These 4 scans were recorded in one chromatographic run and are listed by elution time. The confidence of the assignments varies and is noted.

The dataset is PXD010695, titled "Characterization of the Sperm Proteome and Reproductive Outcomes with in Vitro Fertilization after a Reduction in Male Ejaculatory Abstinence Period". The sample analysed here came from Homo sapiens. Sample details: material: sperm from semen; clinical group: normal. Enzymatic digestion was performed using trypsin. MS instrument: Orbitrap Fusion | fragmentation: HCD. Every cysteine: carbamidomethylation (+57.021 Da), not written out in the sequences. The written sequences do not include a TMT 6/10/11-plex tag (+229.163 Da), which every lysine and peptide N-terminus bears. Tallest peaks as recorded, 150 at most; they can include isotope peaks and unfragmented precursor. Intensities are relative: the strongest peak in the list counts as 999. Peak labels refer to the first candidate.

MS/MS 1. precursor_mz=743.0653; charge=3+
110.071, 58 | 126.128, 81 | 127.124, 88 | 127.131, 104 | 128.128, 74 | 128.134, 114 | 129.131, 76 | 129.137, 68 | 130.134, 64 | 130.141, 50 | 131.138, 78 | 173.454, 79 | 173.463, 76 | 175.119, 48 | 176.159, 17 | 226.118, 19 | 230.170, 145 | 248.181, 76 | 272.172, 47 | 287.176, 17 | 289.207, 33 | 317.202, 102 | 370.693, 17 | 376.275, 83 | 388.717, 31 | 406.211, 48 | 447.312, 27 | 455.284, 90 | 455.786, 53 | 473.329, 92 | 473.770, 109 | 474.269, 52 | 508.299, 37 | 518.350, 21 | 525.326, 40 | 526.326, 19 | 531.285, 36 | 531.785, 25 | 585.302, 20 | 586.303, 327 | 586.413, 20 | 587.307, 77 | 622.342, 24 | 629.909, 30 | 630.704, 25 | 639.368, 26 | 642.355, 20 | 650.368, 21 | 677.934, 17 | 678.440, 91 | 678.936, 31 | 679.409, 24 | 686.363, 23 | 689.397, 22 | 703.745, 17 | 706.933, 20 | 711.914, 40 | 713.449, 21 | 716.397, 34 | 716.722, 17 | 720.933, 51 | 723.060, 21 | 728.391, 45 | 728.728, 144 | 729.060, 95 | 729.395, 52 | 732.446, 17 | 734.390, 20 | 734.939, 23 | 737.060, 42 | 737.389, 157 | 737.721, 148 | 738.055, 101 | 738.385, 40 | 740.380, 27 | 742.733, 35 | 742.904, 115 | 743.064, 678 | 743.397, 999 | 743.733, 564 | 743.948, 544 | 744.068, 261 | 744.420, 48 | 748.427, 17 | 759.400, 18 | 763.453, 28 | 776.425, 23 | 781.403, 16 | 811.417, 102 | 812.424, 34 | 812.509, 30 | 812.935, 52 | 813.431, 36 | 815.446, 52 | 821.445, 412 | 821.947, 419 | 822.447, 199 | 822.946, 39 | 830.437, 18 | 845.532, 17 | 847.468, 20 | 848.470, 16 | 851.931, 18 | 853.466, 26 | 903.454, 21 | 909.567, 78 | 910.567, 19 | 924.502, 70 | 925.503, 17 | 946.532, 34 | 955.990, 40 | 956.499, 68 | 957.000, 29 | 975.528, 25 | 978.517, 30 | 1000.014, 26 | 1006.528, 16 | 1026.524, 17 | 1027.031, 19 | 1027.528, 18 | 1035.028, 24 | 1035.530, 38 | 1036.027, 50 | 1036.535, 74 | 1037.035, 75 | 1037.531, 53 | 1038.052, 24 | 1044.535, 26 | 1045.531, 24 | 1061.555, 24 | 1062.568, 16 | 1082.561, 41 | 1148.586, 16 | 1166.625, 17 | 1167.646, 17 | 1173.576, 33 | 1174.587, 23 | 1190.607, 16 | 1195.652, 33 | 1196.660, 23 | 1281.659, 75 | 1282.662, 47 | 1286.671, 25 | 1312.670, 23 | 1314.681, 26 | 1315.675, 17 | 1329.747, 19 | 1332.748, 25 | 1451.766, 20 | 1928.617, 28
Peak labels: 175.12 y1, 272.17 y2, 525.33 y4, 639.37 y5, 776.43 y6, 388.72 y6++, 847.47 y7, 946.53 y8, 473.77 y8++, 1061.56 y9, 531.29 y9++, 1190.61 y10, 821.45 y15++, 955.99 y18++, 317.20 b1, 586.30 b4, 740.38 b6, 811.42 b7, 924.50 b8, 1166.63 b10, 1281.66 b11, 1451.77 b13, 851.93 b15++, 978.52 b17++, 508.30 y4-NH3, 622.34 y5-NH3, 759.40 y6-NH3, 830.44 y7-NH3, 1044.54 y9-NH3, 1173.58 y10-NH3, 1286.67 y11-NH3, 812.94 y15-NH3++, 289.21 a1, 737.06 precursor-H2O+++, 737.39 precursor-NH3+++, 743.06 precursor+++, 226.12 int. PGA, 110.07 H immonium, 230.17 tag ion, 126.13 tag reporter, 127.12 tag reporter, 127.13 tag reporter, 128.13 tag reporter, 128.13 tag reporter, 129.13 tag reporter, 129.14 tag reporter, 130.13 tag reporter, 130.14 tag reporter, 131.14 tag reporter, 474.27 y8++ iso1, 526.33 y4 iso1, 531.79 y9++ iso1, 587.31 b4 iso1, 737.72 precursor-NH3+++ iso1, 738.06 precursor-NH3+++ iso2, 738.39 precursor-NH3+++ iso3, 743.40 precursor+++ iso1, 743.73 precursor+++ iso2, 744.07 precursor+++ iso3, 812.42 b7 iso1, 813.43 y15-NH3++ iso1, 821.95 y15++ iso1, 822.45 y15++ iso2, 822.95 y15++ iso3, 848.47 y7 iso1, 925.50 b8 iso1, 956.50 y18++ iso1, 957.00 y18++ iso2, 1045.53 y9-NH3 iso1, 1062.57 y9 iso1, 1174.59 y10-NH3 iso1, 1282.66 b11 iso1
Peptide matches:
1) SPGDPGALLEDVAHNPRPR 0.99

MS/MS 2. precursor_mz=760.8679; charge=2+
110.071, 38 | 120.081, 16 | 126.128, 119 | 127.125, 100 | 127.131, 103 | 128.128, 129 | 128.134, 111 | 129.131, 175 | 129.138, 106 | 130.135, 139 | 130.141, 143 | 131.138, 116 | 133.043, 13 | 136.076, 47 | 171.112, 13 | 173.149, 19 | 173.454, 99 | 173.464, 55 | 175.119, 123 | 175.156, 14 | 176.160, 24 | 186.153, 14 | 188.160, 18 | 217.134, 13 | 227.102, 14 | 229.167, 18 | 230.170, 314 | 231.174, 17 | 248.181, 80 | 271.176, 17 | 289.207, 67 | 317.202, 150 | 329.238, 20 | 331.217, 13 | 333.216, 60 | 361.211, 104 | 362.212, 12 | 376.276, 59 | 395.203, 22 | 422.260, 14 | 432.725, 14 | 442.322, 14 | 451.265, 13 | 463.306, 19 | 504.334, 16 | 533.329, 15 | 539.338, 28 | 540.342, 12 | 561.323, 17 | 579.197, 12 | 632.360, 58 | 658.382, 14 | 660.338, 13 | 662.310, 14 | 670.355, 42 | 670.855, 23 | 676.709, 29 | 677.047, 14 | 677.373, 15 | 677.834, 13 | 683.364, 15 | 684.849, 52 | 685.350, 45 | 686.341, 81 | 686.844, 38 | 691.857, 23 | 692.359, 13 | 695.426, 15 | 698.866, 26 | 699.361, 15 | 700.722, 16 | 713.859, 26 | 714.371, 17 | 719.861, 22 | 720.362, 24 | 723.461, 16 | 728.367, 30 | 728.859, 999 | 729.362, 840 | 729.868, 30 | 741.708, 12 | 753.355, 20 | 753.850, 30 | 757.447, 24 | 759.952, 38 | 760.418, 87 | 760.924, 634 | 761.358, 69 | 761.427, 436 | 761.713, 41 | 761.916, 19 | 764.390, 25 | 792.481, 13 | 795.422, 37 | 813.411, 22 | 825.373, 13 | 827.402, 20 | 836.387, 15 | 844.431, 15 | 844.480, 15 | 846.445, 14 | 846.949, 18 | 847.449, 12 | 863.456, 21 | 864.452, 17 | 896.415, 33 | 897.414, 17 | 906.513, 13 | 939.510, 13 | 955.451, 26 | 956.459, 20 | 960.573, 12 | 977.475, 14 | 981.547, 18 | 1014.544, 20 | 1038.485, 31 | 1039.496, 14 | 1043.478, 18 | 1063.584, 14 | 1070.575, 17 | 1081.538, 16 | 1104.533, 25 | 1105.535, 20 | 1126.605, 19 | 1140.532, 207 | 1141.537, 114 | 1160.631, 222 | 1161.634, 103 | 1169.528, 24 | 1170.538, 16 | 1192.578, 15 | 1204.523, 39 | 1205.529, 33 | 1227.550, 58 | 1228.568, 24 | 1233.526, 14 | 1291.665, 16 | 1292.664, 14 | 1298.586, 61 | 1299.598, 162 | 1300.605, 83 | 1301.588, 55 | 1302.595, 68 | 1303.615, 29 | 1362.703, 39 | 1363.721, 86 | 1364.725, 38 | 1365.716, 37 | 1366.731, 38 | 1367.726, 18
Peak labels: 175.12 y1, 1204.52 y9, 317.20 b1, 561.32 b3, 632.36 b4, 795.42 b5, 955.45 b6, 1233.53 b8, 271.18 y2-NH3, 662.31 y5-CH4SO, 825.37 y6-CH4SO, 896.42 y7-CH4SO, 1043.48 y8-CH4SO, 1140.53 y9-CH4SO, 1038.49 b7-CH4SO, 1169.53 b8-CH4SO, 289.21 a1, 533.33 a3, 1205.53 a8, 120.08 F immonium, 133.04 C(cam) immonium, 136.08 Y immonium, 230.17 tag ion, 126.13 tag reporter, 127.13 tag reporter, 127.13 tag reporter, 128.13 tag reporter, 128.13 tag reporter, 129.13 tag reporter, 129.14 tag reporter, 130.14 tag reporter, 130.14 tag reporter, 131.14 tag reporter, 231.17 tag ion iso1, 897.41 y7-CH4SO iso1, 956.46 b6 iso1, 1039.50 b7-CH4SO iso1, 1141.54 y9-CH4SO iso1, 1170.54 b8-CH4SO iso1
Peptide matches:
1) SPFAYCM(+15.99)MIR 0.45
2) SPFAYCMM(+15.99)IR 0.40
These differ only in where the modification sits.

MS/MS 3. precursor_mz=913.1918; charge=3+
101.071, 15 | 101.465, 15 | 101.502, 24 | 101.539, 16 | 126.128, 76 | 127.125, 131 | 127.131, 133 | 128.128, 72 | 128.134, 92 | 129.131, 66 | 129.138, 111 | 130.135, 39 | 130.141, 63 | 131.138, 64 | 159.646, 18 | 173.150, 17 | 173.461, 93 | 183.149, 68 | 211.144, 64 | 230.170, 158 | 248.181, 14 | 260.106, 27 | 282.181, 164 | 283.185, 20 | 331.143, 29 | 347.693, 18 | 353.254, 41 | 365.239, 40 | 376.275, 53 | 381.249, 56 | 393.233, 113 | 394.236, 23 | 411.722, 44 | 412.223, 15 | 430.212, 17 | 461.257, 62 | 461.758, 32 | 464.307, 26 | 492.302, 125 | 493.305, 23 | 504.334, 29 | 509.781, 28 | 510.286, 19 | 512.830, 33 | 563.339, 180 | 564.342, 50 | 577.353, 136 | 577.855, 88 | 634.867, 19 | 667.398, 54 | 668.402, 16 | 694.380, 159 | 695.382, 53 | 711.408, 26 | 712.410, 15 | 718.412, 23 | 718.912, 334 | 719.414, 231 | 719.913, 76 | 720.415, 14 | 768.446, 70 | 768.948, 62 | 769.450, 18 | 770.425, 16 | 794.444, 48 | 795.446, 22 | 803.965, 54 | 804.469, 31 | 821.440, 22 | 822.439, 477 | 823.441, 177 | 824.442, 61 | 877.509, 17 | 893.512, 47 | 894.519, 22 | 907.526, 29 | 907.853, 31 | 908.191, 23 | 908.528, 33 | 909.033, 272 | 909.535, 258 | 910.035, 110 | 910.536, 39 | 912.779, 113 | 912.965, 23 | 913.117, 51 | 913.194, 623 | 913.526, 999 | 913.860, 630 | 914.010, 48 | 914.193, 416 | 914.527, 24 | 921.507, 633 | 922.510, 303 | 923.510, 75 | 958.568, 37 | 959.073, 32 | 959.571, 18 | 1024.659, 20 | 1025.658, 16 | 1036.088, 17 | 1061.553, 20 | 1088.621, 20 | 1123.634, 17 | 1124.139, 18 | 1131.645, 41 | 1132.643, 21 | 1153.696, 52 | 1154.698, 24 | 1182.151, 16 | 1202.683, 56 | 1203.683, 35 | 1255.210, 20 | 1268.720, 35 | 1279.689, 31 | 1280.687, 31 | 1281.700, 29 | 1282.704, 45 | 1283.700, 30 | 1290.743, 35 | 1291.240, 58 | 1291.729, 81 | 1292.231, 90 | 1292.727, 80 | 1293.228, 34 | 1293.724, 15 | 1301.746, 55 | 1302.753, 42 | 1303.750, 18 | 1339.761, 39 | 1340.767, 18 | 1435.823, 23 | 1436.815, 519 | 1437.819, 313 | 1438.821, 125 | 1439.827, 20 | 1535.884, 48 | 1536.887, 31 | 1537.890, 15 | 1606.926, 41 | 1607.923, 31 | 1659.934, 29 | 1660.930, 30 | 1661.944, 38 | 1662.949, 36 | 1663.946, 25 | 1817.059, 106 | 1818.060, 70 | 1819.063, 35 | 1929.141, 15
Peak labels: 376.28 y1, 504.33 y2, 667.40 y3, 1024.66 y4, 512.83 y4++, 1153.70 y5, 577.35 y5++, 1268.72 y6, 634.87 y6++, 1339.76 y7, 1436.82 y8, 718.91 y8++, 1535.88 y9, 768.45 y9++, 1606.93 y10, 803.97 y10++, 1817.06 y12, 909.03 y12++, 958.57 y13++, 1123.63 y16++, 393.23 b1, 492.30 b2, 563.34 b3, 694.38 b4, 822.44 b5, 921.51 b6, 1131.65 b8, 1202.68 b9, 1301.75 b10, 1036.09 b15++, 365.24 a1, 464.31 a2, 794.44 a5, 893.51 a6, 913.19 precursor+++, 183.15 int. PI-CO, 211.14 int. PI, 260.11 int. MQ, 282.18 int. PIA, 331.14 int. AMQ, 381.25 int. VPIA, 430.21 int. VAMQ, 770.43 int. PADEK, 101.07 Q immonium, 230.17 tag ion, 126.13 tag reporter, 127.13 tag reporter, 127.13 tag reporter, 128.13 tag reporter, 128.13 tag reporter, 129.13 tag reporter, 129.14 tag reporter, 130.14 tag reporter, 130.14 tag reporter, 131.14 tag reporter, 283.19 int. PIA iso1, 394.24 b1 iso1, 493.31 b2 iso1, 564.34 b3 iso1, 577.86 y5++ iso1, 668.40 y3 iso1, 695.38 b4 iso1, 719.41 y8++ iso1, 719.91 y8++ iso2, 720.42 y8++ iso3, 768.95 y9++ iso1, 769.45 y9++ iso2, 795.45 a5 iso1, 804.47 y10++ iso1, 823.44 b5 iso1, 824.44 b5 iso2, 894.52 a6 iso1, 909.54 y12++ iso1, 910.04 y12++ iso2, 910.54 y12++ iso3, 913.53 precursor+++ iso1, 913.86 precursor+++ iso2, 914.19 precursor+++ iso3, 922.51 b6 iso1, 923.51 b6 iso2, 959.07 y13++ iso1, 959.57 y13++ iso2, 1025.66 y4 iso1, 1124.14 y16++ iso1, 1132.64 b8 iso1, 1154.70 y5 iso1, 1203.68 b9 iso1, 1302.75 b10 iso1, 1303.75 b10 iso2, 1340.77 y7 iso1, 1437.82 y8 iso1, 1438.82 y8 iso2, 1439.83 y8 iso3, 1536.89 y9 iso1, 1537.89 y9 iso2, 1607.92 y10 iso1, 1818.06 y12 iso1, 1819.06 y12 iso2
Peptide matches:
1) YVAMQVPIAVPADEKYQK 0.99

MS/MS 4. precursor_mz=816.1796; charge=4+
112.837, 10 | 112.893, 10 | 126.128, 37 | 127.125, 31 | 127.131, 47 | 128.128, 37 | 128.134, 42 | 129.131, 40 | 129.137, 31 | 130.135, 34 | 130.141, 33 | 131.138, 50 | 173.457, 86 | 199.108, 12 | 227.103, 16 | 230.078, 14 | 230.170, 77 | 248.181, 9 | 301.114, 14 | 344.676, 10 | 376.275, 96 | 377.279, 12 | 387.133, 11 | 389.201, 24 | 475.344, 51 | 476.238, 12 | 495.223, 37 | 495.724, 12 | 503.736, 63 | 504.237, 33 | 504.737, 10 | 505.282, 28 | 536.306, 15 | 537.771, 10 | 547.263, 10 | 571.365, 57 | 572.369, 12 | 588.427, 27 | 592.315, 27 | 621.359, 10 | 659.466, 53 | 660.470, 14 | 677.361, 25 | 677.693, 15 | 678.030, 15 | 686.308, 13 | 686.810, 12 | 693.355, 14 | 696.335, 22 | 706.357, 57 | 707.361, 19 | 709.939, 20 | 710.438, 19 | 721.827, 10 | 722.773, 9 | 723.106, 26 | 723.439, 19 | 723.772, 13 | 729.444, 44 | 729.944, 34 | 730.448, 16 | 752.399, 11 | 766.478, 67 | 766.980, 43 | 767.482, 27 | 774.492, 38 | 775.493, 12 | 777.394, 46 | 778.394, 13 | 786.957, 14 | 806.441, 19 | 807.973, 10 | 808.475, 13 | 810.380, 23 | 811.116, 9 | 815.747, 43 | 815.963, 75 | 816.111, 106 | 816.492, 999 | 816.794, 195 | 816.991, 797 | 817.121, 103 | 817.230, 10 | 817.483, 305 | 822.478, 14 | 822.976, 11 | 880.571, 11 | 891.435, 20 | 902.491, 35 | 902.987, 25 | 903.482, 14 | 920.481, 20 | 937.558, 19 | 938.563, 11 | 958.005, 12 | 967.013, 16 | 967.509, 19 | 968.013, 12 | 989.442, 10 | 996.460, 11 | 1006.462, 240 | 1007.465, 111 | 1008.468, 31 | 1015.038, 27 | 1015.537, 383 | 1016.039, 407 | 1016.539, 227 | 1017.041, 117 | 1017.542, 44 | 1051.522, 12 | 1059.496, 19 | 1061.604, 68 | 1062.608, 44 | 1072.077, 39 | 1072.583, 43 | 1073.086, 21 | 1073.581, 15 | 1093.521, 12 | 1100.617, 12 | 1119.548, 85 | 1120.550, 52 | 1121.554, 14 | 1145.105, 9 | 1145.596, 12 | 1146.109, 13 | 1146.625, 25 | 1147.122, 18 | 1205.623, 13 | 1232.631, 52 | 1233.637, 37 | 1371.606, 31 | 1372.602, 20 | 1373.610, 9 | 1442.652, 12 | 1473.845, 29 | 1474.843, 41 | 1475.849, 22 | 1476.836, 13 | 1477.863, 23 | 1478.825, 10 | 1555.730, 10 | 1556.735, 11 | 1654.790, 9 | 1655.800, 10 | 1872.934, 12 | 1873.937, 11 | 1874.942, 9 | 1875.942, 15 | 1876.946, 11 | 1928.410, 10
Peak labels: 376.28 y1, 475.34 y2, 588.43 y3, 659.47 y4, 774.49 y5, 937.56 y6, 1100.62 y7, 729.44 y8++, 786.96 y9++, 822.48 y10++, 902.49 y11++, 967.01 y12++, 1015.54 y13++, 677.36 y13+++, 1072.08 y14++, 505.28 b3, 592.32 b4, 706.36 b5, 777.39 b6, 891.44 b7, 1006.46 b8, 1119.55 b9, 1232.63 b10, 958.01 y12-H2O++, 989.44 b8-NH3, 199.11 int. PE-CO, 227.10 int. PE, 230.08 int. ND, 301.11 int. AND, 387.13 int. PEC, 230.17 tag ion, 126.13 tag reporter, 127.13 tag reporter, 127.13 tag reporter, 128.13 tag reporter, 128.13 tag reporter, 129.13 tag reporter, 129.14 tag reporter, 130.14 tag reporter, 130.14 tag reporter, 131.14 tag reporter, 377.28 y1 iso1, 660.47 y4 iso1, 677.69 y13+++ iso1, 678.03 y13+++ iso2, 707.36 b5 iso1, 729.94 y8++ iso1, 730.45 y8++ iso2, 775.49 y5 iso1, 778.39 b6 iso1, 822.98 y10++ iso1, 902.99 y11++ iso1, 903.48 y11++ iso2, 938.56 y6 iso1, 967.51 y12++ iso1, 968.01 y12++ iso2, 1007.47 b8 iso1, 1008.47 b8 iso2, 1016.04 y13++ iso1, 1016.54 y13++ iso2, 1017.04 y13++ iso3, 1072.58 y14++ iso1, 1073.09 y14++ iso2, 1073.58 y14++ iso3, 1120.55 b9 iso1, 1121.55 b9 iso2, 1233.64 b10 iso1
Peptide matches:
1) SSTSNANDIIPECADKYYDALVK 0.99